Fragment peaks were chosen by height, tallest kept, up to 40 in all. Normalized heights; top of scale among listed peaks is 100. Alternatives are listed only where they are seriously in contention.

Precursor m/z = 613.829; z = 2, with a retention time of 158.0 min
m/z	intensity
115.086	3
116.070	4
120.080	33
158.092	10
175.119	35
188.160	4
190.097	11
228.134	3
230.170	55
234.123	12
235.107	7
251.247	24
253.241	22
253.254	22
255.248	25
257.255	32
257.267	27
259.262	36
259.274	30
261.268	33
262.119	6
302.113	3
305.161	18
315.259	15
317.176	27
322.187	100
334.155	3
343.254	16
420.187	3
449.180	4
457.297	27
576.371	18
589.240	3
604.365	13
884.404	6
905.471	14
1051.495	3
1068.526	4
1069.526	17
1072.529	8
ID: (tmt)-INFWDFR
Posterior probability: 99%
Matched intensity: 53%; Bonds covered: 5 of 6; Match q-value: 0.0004; Neutral mass: 1225.643 Da; Stretches of unproven order: W4-D5
Fragment ions:
322.187,y2
230.170,whole tag
175.119,y1
120.080,F immonium
457.297,b2
576.371,a3
305.161,y2-17
343.254,b1
315.259,a1
905.471,b5
604.365,b3
234.123,internal-NF-28
158.092,y1-17
262.119,internal-NF
884.404,y6
449.180,internal-FWD
420.187,y3-17
302.113,internal-WD
334.155,internal-FW

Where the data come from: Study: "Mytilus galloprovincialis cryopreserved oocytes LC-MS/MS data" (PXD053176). The specimen is from Mytilus galloprovincialis. Conditions of this sample: material: oocytes; multiplexed conditions: seawater control, DMSO 1.5 M, ethylene glycol 1.5 M, each cryoprotectant with flash freezing or monitored slow freezing; fraction: 8. Digestion was done with trypsin. Data were collected on LTQ Orbitrap Elite.